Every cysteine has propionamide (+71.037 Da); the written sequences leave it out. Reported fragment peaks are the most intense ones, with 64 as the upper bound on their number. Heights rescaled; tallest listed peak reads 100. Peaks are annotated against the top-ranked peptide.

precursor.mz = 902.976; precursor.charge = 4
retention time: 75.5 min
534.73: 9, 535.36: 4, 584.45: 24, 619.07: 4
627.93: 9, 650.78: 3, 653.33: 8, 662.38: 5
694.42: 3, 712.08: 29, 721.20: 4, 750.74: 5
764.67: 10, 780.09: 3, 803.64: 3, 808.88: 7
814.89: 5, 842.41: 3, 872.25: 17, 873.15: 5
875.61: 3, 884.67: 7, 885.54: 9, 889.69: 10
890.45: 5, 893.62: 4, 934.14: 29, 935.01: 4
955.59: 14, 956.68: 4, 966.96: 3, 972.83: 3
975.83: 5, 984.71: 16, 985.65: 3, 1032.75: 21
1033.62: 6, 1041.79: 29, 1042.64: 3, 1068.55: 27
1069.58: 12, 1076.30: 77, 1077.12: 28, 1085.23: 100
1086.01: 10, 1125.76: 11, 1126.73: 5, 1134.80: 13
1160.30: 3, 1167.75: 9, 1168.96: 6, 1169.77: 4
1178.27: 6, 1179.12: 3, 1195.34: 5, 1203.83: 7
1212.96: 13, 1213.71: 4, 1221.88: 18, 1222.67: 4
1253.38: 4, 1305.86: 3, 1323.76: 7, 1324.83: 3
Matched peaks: y_6 694.42, y_16++ 934.14, y_17++ 984.71, y_18++ 1041.79, y_19++ 1085.23, y_20++ 1134.80, y_21++ 1178.27, y_22++ 1221.88, b_10 955.59, b_11 1068.55, b_12 1167.75, b_12++ 584.45, b_13++ 627.93, b_16++ 764.67, b_18++ 872.25, y_18-H2O++ 1032.75, y_20-H2O++ 1125.76, b_14-H2O 1323.76, y_15++ or y_24+++ 885.54, b_10 iso1 956.68, b_11 iso1 1069.58, b_14-H2O iso1 1324.83
Suggested sequence: IPVGGLTLFGIVSSVSNTPSLIEVNKYEPDYGSR
Certainty: fairly high
Modified residues: none | Elemental formula: C163H258N40O52 | Calculated mass: 3607.8774 Da | Intensity explained: 54% | Backbone bonds with an ion: 10 of 33 | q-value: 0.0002 | Order not shown by the fragments: I1-G10, P19-E28, P29-R34

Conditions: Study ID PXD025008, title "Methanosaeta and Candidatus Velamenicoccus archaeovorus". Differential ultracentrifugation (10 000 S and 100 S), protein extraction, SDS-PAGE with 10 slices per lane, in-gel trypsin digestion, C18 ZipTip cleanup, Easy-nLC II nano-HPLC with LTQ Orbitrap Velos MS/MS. Enzyme: trypsin. Instrument: LTQ Orbitrap Velos (fragmentation by CID). MS2 resolution: low (0.5 m/z tolerance).